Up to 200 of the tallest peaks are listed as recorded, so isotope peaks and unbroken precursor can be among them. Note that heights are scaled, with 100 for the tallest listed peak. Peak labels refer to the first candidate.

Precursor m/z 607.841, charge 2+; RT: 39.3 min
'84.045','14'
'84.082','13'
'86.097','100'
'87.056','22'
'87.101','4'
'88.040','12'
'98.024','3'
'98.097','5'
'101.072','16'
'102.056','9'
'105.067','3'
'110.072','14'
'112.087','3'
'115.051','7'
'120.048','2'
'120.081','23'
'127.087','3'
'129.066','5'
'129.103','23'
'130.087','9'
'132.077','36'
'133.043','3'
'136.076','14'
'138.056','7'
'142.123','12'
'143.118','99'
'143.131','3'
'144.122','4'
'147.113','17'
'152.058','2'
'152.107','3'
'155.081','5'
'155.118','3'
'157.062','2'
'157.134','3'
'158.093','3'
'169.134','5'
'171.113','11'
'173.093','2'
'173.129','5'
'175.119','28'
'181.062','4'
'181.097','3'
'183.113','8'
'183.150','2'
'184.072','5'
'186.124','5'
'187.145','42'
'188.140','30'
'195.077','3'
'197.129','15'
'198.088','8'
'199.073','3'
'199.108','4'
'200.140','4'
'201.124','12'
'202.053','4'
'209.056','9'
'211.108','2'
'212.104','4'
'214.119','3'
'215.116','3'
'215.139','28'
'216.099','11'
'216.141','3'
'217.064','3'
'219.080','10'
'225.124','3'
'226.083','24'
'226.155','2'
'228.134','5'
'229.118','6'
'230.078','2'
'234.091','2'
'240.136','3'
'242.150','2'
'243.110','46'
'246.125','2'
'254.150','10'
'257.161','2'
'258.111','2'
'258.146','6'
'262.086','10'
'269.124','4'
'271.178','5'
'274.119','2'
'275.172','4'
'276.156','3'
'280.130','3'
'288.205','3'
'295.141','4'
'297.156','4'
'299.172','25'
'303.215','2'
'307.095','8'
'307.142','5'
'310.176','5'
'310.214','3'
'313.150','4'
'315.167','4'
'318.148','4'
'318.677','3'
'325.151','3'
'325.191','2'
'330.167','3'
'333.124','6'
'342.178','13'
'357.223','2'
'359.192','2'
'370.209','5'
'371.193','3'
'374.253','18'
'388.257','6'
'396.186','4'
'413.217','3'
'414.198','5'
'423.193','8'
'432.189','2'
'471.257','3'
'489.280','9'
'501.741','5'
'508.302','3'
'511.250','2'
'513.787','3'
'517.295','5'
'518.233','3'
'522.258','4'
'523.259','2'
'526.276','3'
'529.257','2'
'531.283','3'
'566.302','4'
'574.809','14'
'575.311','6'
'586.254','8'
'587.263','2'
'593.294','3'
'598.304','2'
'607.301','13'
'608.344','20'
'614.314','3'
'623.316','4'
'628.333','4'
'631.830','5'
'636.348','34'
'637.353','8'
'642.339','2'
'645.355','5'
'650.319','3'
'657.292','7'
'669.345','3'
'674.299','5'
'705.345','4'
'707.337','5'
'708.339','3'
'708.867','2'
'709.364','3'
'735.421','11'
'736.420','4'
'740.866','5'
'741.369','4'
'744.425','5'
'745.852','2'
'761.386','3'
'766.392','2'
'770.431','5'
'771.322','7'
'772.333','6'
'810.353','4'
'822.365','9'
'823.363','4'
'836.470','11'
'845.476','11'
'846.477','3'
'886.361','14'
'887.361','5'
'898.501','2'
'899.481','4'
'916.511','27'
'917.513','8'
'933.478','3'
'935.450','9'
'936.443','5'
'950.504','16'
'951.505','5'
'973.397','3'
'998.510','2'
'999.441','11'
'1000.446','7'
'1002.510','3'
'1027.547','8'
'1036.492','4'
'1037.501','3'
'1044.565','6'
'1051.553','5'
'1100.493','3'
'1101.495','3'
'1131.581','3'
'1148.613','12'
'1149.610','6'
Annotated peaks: y1 147.113, y2 275.172, y3 388.257, y4 517.295, y5 645.355, y6 744.425, y7 845.476, y8 916.511, y9 1044.565, b1 171.113, b2 299.172, b3 370.209, b4 471.257, y1-H2O 129.103, y1-NH3 130.087, y2-H2O 257.161, y2-NH3 258.146, y5-NH3 628.333, y8-H2O 898.501, y8-NH3 899.481, y9-NH3 1027.547, y9-H2O 2+ 513.787, b9-NH3 1051.553, a1 143.118, a2 271.178, internal QEL 371.193, immonium E-H2O 84.045, immonium K-NH3 84.082, immonium L/I 86.097, immonium Q 101.072, immonium E 102.056, immonium L/I iso1 87.101, a1 iso1 144.122, y7 iso1 846.477, y8 iso1 917.513
Proposed peptide: (+57.02)-LQATVQELQK
Confidence: 90%
Molecular formula: C52H91N15O18
Calculated mass: 1213.6667 Da
Bonds covered: 9 of 9
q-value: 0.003
Source protein: Coronin-1A (CORO1A, P31146)
Location: 440-449
Organism: Homo sapiens

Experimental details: The biological source of the sample is Homo sapiens. The study maps proteins released by human myeloid cells undergoing TNF-induced apoptosis or necroptosis using label-free proteomics in time-course experiments. These runs are total proteomes of cells treated with vehicle, a caspase inhibitor, or TNF plus a SMAC mimetic for 1 to 7 hours. Sample details: time: 1 h; method: label-free. Digestion of the proteins employed trypsin. Fragmentation technique: HCD.